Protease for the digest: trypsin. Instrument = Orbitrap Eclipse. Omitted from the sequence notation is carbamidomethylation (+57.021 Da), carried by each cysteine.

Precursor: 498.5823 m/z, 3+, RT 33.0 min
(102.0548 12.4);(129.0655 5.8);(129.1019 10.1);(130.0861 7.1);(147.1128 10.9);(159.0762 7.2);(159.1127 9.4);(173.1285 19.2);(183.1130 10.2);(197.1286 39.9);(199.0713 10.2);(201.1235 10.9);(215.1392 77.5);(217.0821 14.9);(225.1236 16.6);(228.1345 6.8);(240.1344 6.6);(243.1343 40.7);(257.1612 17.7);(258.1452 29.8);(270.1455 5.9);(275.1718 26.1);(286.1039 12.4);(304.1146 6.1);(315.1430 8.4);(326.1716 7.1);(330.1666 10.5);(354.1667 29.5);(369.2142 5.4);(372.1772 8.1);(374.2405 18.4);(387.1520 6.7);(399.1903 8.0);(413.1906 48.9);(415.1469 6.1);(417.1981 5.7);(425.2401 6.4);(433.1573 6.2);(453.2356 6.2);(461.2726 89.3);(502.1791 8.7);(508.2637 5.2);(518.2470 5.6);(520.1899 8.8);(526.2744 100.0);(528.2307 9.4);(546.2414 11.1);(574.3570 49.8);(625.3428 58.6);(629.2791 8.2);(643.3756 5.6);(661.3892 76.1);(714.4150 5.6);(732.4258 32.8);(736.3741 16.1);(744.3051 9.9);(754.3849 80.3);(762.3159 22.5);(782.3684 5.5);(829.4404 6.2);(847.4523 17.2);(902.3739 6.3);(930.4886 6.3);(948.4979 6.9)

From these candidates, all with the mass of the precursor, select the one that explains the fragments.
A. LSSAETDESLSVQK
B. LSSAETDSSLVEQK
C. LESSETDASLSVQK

Answer: C

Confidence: 0.99
Assignments: 102.0548 Imm-E | 129.1019 y1-H2O | 130.0861 y1-NH3 | 147.1128 y1 | 159.0762 AS internal | 173.1285 SL-CO internal | 183.1130 SL-H2O internal | 199.0713 ES-H2O internal | 201.1235 SL internal | 215.1392 a2 | 217.0821 ES internal | 225.1236 b2-H2O | 228.1345 VQ internal | 243.1343 b2 | 257.1612 y2-H2O | 258.1452 y2-NH3 | 275.1718 y2 | 286.1039 ESS-H2O internal | 304.1146 ESS internal | 330.1666 b3 | 374.2405 y3 | 399.1903 b4-H2O | 417.1981 b4 | 433.1573 ESSE internal | 461.2726 y4 | 518.2470 a5 | 528.2307 b5-H2O | 546.2414 b5 | 574.3570 y5 | 629.2791 b6-H2O | 643.3756 y6-H2O | 661.3892 y6 | 714.4150 y7-H2O | 732.4258 y7 | 744.3051 b7-H2O | 762.3159 b7 | 829.4404 y8-H2O | 847.4523 y8 | 902.3739 b9-H2O | 930.4886 y9-H2O | 948.4979 y9